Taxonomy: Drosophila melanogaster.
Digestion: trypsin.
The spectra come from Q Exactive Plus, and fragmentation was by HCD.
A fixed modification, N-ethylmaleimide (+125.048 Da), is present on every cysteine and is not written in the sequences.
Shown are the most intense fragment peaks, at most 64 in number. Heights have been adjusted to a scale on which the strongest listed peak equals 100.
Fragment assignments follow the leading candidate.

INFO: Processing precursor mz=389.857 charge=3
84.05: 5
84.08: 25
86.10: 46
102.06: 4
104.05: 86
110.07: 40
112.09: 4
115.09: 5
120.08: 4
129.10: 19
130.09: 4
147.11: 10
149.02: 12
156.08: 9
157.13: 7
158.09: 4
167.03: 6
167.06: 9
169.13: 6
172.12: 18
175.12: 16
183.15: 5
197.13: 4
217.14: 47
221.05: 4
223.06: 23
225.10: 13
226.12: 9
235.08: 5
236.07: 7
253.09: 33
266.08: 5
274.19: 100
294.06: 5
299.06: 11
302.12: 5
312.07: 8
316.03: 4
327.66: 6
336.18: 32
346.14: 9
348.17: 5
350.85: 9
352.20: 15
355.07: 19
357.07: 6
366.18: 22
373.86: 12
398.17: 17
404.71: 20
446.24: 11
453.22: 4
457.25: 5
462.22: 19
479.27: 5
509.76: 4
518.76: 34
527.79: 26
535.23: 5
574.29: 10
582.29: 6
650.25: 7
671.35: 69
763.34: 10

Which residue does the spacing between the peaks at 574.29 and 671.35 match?
Here the gap is 97.06, a match for proline (P) with its residue mass of 97.05.

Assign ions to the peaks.
175.12 = y1, 274.19 = y2, 446.24 = y4, 574.29 = y5, 671.35 = y6, 336.18 = y6++, 404.71 = y7++, 462.22 = y8++, 518.76 = y9++, 158.09 = y1-NH3, 327.66 = y6-NH3++, 453.22 = y8-H2O++, 509.76 = y9-H2O++, 217.14 = a2, 225.10 = internal DH-CO, 226.12 = internal PQ, 253.09 = internal DH, 366.18 = internal IDH, 398.17 = internal PQGD, 84.05 = Imm-Q-NH3, 86.10 = Imm-L/I, 104.05 = Imm-M, 110.07 = Imm-H, 112.09 = Imm-R-NH3

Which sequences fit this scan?
MIDHPQGDVR
Estimated confidence: 99%

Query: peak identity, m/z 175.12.
m/z 175.12 represents y1, namely the last residue (R), charge 1+.

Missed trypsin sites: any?
Zero missed sites.